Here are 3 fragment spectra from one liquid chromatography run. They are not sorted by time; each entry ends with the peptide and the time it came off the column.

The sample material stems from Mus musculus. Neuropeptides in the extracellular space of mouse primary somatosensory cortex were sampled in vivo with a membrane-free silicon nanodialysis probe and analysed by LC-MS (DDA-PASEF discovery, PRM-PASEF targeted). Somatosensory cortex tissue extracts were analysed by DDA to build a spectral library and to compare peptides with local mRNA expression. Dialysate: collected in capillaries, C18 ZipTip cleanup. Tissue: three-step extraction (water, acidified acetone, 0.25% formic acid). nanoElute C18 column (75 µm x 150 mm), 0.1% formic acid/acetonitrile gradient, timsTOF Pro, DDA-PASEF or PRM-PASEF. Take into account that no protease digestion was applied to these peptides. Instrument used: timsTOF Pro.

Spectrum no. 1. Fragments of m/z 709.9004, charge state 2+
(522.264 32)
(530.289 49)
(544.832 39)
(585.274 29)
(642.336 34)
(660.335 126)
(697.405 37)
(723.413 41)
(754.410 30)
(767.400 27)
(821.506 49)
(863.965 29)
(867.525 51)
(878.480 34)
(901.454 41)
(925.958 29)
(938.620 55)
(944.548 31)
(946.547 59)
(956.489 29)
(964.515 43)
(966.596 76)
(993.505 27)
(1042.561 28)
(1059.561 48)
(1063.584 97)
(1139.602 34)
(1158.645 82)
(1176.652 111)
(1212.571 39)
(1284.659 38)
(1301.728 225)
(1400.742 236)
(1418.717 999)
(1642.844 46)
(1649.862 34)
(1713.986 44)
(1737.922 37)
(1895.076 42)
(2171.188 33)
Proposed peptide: EIIGKRGIVGYDV
Posterior probability: 99%
Other candidates: -
Interpreted peaks:
ion	m/z
b12	1301.728
y11	1176.652
y10	1063.584
y11-H2O	1158.645
b9	966.596
b8	867.525
b12-NH3	1284.659
y8	878.480
Elution time: 14.0 minutes

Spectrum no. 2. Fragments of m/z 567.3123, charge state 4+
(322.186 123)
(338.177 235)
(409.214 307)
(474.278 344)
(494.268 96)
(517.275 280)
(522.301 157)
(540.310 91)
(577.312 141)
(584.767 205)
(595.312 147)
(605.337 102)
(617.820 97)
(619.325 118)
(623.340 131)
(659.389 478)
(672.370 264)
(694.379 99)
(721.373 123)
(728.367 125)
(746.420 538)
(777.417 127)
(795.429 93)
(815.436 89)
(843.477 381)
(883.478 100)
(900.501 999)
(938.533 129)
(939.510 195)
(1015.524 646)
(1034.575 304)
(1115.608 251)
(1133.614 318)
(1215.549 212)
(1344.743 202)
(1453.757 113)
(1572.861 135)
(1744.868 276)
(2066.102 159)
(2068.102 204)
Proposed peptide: TVHAITATQKTVDGPSGKLWR
Posterior probability: 99%
Other candidates: -
Interpreted peaks:
ion	m/z
y8	900.501
y9	1015.524
y6	746.420
y5	659.389
y7	843.477
y3	474.278
precursor²⁺	1133.614
b4	409.214
b10-NH3	1034.575
y12²⁺	672.370
b3	338.177
y19	2066.102
b5	522.301
y14	1572.861
b6	623.340
b8-H2O	777.417
int HAI	322.186
y13-H2O	1453.757
b6-H2O	605.337
y8-NH3	883.478
b7	694.379
b8	795.429
Elution time: 11.2 minutes

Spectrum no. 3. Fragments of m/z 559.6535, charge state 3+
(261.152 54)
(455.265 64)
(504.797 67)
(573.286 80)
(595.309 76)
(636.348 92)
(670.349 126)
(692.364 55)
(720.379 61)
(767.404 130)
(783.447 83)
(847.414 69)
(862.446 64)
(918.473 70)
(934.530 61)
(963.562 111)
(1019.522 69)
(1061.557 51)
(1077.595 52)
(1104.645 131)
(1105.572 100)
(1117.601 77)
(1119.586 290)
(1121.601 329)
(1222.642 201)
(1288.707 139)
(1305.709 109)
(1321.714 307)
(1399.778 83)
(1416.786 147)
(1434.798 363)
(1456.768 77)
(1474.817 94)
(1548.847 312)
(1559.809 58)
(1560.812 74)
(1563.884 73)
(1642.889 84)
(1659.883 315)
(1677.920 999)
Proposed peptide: KNIVTPRTPPPSQGKG
Posterior probability: 99%
Other candidates: -
Interpreted peaks:
ion	m/z
y14	1434.798
y11	1121.601
y15	1548.847
y13	1321.714
y12	1222.642
b13	1416.786
b10	1104.645
y8	767.404
y7	670.349
b12-NH3²⁺	636.348
b14-NH3	1456.768
y3	261.152
Elution time: 7.2 minutes